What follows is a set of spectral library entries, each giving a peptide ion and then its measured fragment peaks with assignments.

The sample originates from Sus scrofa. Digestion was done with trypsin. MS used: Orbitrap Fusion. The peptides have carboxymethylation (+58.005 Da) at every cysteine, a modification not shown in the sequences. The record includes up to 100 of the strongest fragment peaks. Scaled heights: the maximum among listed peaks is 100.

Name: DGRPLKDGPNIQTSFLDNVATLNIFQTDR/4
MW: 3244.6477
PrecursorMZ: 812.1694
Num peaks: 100
173.459 4
173.488 100
173.506 4
175.118 3 y1
187.143 2 TL-28 internal
200.139 2 NI-28 internal
215.139 1 TL internal
228.134 2 NI internal
229.116 1 LD internal
230.076 1 DN internal
329.152 3
343.159 2 LDN internal
376.184 1 FLD internal
391.193 4 y3
481.503 1
481.591 1
481.918 2
519.253 6 y4
539.294 2 b5
580.803 1 y10-18^2
646.340 2 b12^2
646.842 3 b12^2 M+1
656.994 2 b18^3
666.321 24 y5
669.003 1
675.018 2
684.347 2
690.021 7 b19^3
690.354 11 b19^3 M+1
696.867 2 b13^2
713.731 2
723.375 2
731.377 3 b14-18^2
735.699 2
740.383 4 b14^2
747.384 2 b21^3
769.738 2
779.404 10 y6
780.423 9
780.770 6
781.404 1
782.415 2 b7
783.403 1
789.395 2
796.901 2
799.905 2
803.660 2
803.915 3
804.906 3 b15-18^2
807.916 2 parent-17^4
808.165 3 parent-17^4 M+1
808.416 4 parent-17^4 M+2
813.916 13 b15^2
817.084 1
840.421 2
855.443 1
856.443 2
861.121 4
870.455 7 b16^2
871.143 1
876.421 2 y7-17
893.448 26 y7
893.648 1
904.417 3
919.473 2
919.952 2
927.474 1 y16^2
927.972 18 b17^2
975.977 2
976.483 5 b18-17^2
978.476 2
984.993 28 b18^2
989.498 2 y8-17
1006.531 9 y8
1012.510 2
1017.516 2
1020.515 1
1021.032 2
1025.523 1 b19-18^2
1026.516 2
1027.034 2
1034.522 5 b19^2
1035.026 8 b19^2 M+1
1050.549 2
1061.555 1
1062.540 2
1070.046 3 b20^2
1073.529 2
1089.552 1
1090.549 3 y9-17
1103.548 1
1107.579 15 y9
1111.566 6 b21-18^2
1120.572 2 b21^2
1134.064 2
1160.599 4 y10-18
1161.592 6 y10-17
1178.617 20 y10
1234.134 2 b23^2
1234.632 5 b23^2 M+1
Confidence: 99%